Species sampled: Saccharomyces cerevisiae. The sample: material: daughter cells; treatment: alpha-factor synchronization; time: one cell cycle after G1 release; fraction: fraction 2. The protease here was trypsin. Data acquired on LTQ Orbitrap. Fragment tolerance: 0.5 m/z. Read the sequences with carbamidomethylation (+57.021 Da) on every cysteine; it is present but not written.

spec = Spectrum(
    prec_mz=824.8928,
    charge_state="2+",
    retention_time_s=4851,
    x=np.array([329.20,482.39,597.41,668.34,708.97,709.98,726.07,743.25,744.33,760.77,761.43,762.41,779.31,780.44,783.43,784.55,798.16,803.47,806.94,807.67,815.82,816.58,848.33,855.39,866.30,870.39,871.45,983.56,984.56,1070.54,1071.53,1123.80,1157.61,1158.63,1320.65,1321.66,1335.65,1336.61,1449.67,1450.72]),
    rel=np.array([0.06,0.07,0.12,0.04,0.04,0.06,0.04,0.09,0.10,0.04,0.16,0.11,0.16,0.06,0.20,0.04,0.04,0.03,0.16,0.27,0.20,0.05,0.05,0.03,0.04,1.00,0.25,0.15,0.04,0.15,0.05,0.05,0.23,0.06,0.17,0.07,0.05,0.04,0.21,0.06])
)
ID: AQEYSSISWDDTLK[+6.0201]
Match confidence: 99%
Modified residues: a heavy SILAC label on K14; Molecular formula: C66[13C]6H107N17O27; Precursor mass error: -0.8 ppm; Matched intensity: 74%; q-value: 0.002; Order not fixed by the main ion series: A1-Q2, D11-K14
Annotated peaks: 482.39 [y4] | 597.41 [y5] | 783.43 [y6] | 870.39 [y7] | 983.56 [y8] | 1070.54 [y9] | 1157.61 [y10] | 1320.65 [y11] | 1449.67 [y12] | 329.20 [b3] | 779.31 [b7] | 866.30 [b8] | 761.43 [b7-H2O] | 848.33 [b8-H2O] | 815.82 [precursor-H2O 2+] | 780.44 [b7 isotope] | 784.55 [y6 isotope] | 871.45 [y7 isotope] | 984.56 [y8 isotope] | 1071.53 [y9 isotope] | 1158.63 [y10 isotope] | 1321.66 [y11 isotope] | 1450.72 [y12 isotope]